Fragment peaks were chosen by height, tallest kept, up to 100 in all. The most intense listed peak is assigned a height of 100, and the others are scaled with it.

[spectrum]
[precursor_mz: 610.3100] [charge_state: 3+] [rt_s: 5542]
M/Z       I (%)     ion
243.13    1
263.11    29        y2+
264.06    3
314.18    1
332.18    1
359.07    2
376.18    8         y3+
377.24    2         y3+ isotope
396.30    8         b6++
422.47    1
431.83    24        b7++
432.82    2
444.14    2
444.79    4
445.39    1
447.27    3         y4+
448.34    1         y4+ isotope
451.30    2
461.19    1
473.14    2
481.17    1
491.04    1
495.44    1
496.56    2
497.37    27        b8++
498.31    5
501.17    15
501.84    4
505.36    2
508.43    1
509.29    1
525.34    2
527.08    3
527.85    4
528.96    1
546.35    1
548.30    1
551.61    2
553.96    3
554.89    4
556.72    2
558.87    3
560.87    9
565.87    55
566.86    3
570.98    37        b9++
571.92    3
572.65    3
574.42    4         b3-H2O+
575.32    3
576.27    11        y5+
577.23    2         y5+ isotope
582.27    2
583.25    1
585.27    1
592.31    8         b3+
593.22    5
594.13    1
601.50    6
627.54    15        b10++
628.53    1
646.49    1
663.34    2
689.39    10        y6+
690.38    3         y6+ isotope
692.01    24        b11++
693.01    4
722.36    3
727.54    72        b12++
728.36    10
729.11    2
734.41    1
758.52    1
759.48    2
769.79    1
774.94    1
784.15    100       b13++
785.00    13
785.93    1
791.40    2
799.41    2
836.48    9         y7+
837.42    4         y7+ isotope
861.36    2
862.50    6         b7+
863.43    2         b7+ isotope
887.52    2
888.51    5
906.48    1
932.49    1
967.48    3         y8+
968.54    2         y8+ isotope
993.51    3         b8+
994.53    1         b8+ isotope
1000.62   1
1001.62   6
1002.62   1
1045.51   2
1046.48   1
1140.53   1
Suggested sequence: (tmtpro)-GTEAAGAMFLEAIPM(ox) (likely, 75%) / (tmtpro)-GTEAAGAMFLEAIP(ox)M (long shot, 15%)
Protein match: Alpha-1-antitrypsin (SERPINA1, P01009)
Residues: 368-382
Taxon: Homo sapiens

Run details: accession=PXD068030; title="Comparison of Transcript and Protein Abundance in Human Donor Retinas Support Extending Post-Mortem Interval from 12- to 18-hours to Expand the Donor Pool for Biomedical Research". Taxon: Homo sapiens. Protein cleavage by trypsin. Mass spectrometer Orbitrap Eclipse, fragmentation CID. Fragment tolerance: 0.5 m/z.